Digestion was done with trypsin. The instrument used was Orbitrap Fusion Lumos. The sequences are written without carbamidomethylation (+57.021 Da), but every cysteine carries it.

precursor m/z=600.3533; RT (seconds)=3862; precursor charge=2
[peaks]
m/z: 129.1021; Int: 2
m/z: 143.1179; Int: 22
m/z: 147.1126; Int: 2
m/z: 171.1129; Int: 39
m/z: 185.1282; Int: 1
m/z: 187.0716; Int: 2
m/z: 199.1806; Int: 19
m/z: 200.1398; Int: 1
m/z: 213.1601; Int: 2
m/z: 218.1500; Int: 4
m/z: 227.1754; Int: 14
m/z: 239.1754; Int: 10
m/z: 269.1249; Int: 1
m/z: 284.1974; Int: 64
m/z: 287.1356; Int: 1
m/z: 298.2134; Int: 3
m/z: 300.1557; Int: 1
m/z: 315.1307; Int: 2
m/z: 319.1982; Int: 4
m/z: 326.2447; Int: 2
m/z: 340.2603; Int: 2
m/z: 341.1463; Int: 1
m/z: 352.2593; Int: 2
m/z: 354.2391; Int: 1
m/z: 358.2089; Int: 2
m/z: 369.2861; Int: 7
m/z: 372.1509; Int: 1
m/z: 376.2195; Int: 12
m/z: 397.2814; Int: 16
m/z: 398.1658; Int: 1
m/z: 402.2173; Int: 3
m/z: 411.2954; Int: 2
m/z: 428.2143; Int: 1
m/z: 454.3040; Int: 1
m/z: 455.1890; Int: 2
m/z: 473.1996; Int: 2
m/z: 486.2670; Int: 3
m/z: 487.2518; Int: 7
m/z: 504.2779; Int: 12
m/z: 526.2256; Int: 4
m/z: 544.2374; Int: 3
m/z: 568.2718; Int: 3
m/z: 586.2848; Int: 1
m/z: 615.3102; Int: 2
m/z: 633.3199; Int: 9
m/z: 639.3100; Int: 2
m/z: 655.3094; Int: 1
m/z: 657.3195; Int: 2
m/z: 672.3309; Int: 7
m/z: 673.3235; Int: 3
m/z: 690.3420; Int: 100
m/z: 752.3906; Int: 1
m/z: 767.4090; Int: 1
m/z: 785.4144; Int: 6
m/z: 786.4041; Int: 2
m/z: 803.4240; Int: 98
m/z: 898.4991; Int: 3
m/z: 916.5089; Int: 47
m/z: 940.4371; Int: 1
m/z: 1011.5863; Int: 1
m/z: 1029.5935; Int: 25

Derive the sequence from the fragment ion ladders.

The neutral mass of the precursor (m/z 600.3533, 2+) is 1198.692 Da.

Reading from the C-terminal end, the y series starts at water plus a proton (19.018):
y1 147.1126: +128.0948 = K
y2 218.1500: +71.0374 = A
y3 319.1982: +101.0482 = T
y4 376.2195: +57.0213 = G
y5 504.2779: +128.0584 = Q
y6 633.3199: +129.0420 = E
y7 690.3420: +57.0221 = G
y8 803.4240: +113.0820 = L/I
y9 916.5089: +113.0849 = L/I
y10 1029.5935: +113.0846 = L/I
Between the last y ion and the whole peptide (MH+): 170.11 = possibly A + V, or G + L/I

b ladder, starting at 1.007 for a proton, read from the N-terminus:
b2 171.1129: +170.1056 = possibly A + V, or G + L/I
b3 284.1974: +113.0845 = L/I
b4 397.2814: +113.0840 = L/I

Combined: [gap 170.1056]LLLGEQGTAK. These steps give only the mass of each gap. Leu and Ile weigh the same, so both are written L.

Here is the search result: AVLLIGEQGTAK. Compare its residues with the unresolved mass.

- AV: calculated 170.106, observed 170.1056
The whole peptide comes to 1198.692 Da, against 1198.692 measured.

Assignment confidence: 99%
Assigned peaks: 129.1021: y1-18 | 143.1179: a2 | 147.1126: y1 | 171.1129: b2 | 187.0716: int(GE) | 199.1806: int(LL-28) | 200.1398: y2-18 | 213.1601: int(VL) | 218.1500: y2 | 227.1754: int(LL) | 269.1249: int(QGT-18) | 284.1974: b3 | 287.1356: int(QGT) | 300.1557: int(IGE) | 315.1307: int(GEQ) | 319.1982: y3 | 326.2447: int(VLL) | 340.2603: int(LLI) | 358.2089: y4-18 | 369.2861: a4 | 372.1509: int(GEQG) | 376.2195: y4 | 397.2814: b4 | 402.2173: y8(2+) | 428.2143: int(IGEQ) | 486.2670: y5-18 | 487.2518: y5-17 | 504.2779: y5 | 615.3102: y6-18 | 633.3199: y6 | 672.3309: y7-18 | 690.3420: y7 | 785.4144: y8-18 | 786.4041: y8-17 | 803.4240: y8 | 898.4991: y9-18 | 916.5089: y9 | 1011.5863: y10-18 | 1029.5935: y10